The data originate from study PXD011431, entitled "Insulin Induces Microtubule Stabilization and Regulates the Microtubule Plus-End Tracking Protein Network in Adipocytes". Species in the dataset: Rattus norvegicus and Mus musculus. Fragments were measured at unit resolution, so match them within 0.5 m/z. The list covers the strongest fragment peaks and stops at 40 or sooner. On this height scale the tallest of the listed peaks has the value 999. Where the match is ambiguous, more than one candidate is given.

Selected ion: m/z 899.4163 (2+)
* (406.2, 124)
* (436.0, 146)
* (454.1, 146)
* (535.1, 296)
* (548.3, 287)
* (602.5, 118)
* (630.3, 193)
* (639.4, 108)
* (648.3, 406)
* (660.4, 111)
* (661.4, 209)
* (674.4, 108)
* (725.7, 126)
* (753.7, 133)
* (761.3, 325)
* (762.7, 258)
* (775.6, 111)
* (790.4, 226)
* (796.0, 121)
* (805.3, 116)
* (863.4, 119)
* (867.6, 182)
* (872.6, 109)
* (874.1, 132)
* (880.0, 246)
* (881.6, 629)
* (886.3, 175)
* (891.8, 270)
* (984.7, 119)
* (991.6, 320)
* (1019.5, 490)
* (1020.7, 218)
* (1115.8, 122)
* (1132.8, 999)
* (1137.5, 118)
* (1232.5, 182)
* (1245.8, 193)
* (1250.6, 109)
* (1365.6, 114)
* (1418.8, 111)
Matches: {"EM(ox)M(ox)EILQTELGESAGK": "very high"}
Modified residues: oxidation on M2 and oxidation on M3
Chemical formula: C73H124N18O30S2
Precursor mass error: +0.5 ppm
Share of listed intensity explained: 50%
Neutral mass: 1796.818 Da
Ions assigned:
406.2 b(3)-H2O
535.1 b(4)-H2O
548.3 y(6)
648.3 b(5)-H2O
661.4 y(7)
761.3 b(6)-H2O or y(14) 2+
790.4 y(8)
1019.5 y(10)
1020.7 y(10) isotope
1132.8 y(11)
1137.5 b(9)
1232.5 b(10)-H2O
1245.8 y(12)
1250.6 b(10)
1418.8 b(12)-H2O